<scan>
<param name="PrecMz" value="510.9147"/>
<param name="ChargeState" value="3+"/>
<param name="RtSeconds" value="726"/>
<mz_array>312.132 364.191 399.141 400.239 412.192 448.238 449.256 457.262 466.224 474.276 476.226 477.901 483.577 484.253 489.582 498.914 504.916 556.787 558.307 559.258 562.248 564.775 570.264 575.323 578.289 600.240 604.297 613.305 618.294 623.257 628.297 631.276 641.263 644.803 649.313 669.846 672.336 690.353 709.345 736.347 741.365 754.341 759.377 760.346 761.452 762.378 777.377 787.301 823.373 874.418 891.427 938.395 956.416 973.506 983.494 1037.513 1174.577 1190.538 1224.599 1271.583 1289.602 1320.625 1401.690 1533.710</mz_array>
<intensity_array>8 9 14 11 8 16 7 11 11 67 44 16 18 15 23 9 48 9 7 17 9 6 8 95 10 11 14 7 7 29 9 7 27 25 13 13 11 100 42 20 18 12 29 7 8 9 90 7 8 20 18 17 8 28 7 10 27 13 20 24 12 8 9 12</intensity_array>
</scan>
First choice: ELNHM[+15.9949]LSDTGNRK
Estimated probability: 99%
Other candidates: none
Modified residues: oxidation on M5
Mass error: -2.2 ppm
Matched intensity: 66%
Bond coverage: 9 of 12
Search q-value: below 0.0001
Species: Homo sapiens
Order not shown by the fragments: G10-K13
Fragment ions: 312.132 b5-H2O^2 | 399.141 NHM[+15.9949] internal | 412.192 b7-H2O^2 | 474.276 y4 | 476.226 b4-H2O | 489.582 precursor-CH4SO^3 | 504.916 precursor-H2O^3 | 558.307 y5-NH3 | 575.323 y5 | 623.257 b5-H2O | 641.263 b5 | 644.803 y11^2 | 672.336 y6-H2O | 690.353 y6 | 736.347 b6-H2O | 754.341 b6 | 759.377 y7-H2O | 760.346 y7-NH3 | 777.377 y7 | 823.373 b7-H2O | 938.395 b8-H2O | 956.416 b8 | 973.506 y9-CH4SO | 1037.513 y9 | 1174.577 y10 | 1224.599 y11-CH4SO | 1271.583 y11-NH3 | 1320.625 b12-CH4SO | 1401.690 y12

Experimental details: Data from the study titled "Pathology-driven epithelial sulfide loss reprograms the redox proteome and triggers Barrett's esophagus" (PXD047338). Derived from Homo sapiens. The sample: material: esophageal biopsy. Digestion was done with trypsin. Data were collected on timsTOF Pro 2.